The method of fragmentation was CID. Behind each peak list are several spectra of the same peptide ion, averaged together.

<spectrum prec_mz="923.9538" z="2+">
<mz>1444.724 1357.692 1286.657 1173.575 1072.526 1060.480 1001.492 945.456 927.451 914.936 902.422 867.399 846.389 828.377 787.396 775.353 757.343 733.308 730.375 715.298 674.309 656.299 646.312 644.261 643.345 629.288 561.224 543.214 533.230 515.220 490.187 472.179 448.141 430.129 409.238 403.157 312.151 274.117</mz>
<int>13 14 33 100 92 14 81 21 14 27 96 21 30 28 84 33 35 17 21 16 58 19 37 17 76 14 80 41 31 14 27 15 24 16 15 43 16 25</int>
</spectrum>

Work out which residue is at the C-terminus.
Lysine (K)

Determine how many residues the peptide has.
17 residues.

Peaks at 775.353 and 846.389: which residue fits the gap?
Difference 71.036, in line with alanine (A) (residue mass 71.037).

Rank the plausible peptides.
LC[Carbamidomethyl]ESALTAVDGSPHYVK
Confidence: 99%

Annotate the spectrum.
{"274.117": "b2", "403.157": "b3", "409.238": "y3", "448.141": "internal-C[Carbamidomethyl]ESA", "472.179": "b4-H2O", "490.187": "b4", "533.230": "a5", "543.214": "b5-H2O", "561.224": "b5", "643.345": "y5", "646.312": "a6", "656.299": "b6-H2O", "674.309": "b6", "730.375": "y6", "757.343": "b7-H2O", "775.353": "b7", "787.396": "y7", "828.377": "b8-H2O", "846.389": "b8", "867.399": "y16 2+", "902.422": "y8", "914.936": "prec-H2O 2+", "927.451": "b9-H2O", "945.456": "b9", "1001.492": "y9", "1060.480": "b10", "1072.526": "y10", "1173.575": "y11", "1286.657": "y12", "1357.692": "y13", "1444.724": "y14"}

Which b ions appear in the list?
b2, b3, b4, b5, b6, b7, b8, b9 and b10.

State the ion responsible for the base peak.
m/z 1173.575 is labelled y11, which refers to the last 11 residues (TAVDGSPHYVK), charge 1+.

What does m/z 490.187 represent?
Peak at m/z 490.187, assigned b4: the first 4 residues (LCES), charge 1+.

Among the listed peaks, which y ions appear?
y3, y5, y6, y7, y8, y9, y10, y11, y12, y13, y14 and y16.